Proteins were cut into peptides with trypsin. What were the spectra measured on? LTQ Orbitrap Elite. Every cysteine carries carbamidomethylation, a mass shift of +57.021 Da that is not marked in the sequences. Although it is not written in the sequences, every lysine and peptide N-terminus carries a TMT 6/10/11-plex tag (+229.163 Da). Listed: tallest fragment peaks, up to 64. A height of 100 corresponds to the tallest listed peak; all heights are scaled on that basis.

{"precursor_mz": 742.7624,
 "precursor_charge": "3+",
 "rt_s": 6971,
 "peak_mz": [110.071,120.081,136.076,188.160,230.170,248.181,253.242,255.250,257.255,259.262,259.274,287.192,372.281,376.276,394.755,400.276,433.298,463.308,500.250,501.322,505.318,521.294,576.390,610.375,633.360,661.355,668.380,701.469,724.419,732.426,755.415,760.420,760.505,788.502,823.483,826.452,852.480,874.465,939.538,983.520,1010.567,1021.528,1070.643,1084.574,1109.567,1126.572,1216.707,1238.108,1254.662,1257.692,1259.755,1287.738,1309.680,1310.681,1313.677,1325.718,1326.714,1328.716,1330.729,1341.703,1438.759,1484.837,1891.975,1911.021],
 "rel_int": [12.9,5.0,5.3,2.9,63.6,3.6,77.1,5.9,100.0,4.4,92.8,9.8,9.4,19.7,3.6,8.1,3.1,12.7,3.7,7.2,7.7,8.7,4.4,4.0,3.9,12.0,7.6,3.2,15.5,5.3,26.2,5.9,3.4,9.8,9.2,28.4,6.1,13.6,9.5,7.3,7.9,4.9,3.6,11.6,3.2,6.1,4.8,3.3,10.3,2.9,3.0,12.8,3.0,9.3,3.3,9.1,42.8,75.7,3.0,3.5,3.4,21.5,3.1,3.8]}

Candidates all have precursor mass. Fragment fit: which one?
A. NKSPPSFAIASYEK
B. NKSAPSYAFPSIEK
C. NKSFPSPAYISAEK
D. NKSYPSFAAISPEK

Option A, NKSPPSFAIASYEK.

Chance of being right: 99%
Fragment assignments:
120.081: immonium F
136.076: immonium Y
230.170: tag ion
376.276: y1
394.755: b3++
505.318: y2
668.380: y3
701.469: b2
755.415: y4
760.505: a3
788.502: b3
826.452: y5
852.480: b12-H2O++
939.538: y6
1010.567: y7
1216.707: b7
1259.755: a8
1287.738: b8
1341.703: y10
1438.759: y11